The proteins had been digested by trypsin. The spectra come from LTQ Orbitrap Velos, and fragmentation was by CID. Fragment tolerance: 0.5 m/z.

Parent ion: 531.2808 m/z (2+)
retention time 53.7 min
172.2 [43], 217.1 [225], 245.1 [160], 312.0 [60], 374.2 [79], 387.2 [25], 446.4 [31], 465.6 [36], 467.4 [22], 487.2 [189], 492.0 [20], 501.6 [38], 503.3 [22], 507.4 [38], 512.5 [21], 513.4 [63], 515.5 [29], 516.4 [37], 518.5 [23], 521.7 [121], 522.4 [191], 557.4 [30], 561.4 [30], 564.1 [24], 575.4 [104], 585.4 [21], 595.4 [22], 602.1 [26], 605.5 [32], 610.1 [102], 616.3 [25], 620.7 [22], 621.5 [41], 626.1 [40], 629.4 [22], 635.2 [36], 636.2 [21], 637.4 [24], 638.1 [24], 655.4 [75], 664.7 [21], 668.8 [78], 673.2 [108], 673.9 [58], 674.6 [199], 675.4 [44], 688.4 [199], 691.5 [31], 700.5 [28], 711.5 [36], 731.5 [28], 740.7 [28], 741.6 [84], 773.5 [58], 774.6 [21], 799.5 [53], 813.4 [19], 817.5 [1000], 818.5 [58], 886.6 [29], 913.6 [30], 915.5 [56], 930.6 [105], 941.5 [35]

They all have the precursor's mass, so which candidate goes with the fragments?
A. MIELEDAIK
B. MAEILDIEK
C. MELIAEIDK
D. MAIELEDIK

(A)

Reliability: 99%
Labelled peaks: a2 = 217.1, b2 = 245.1, b3 = 374.2, y4 = 446.4, b4 = 487.2, precursor-H2O++ = 522.4, y5-H2O = 557.4, y5 = 575.4, b5 = 616.3, y6 = 688.4, y7-H2O = 799.5, y7 = 817.5, y7 isotope = 818.5, y8-NH3 = 913.6, b8 = 915.5, y8 = 930.6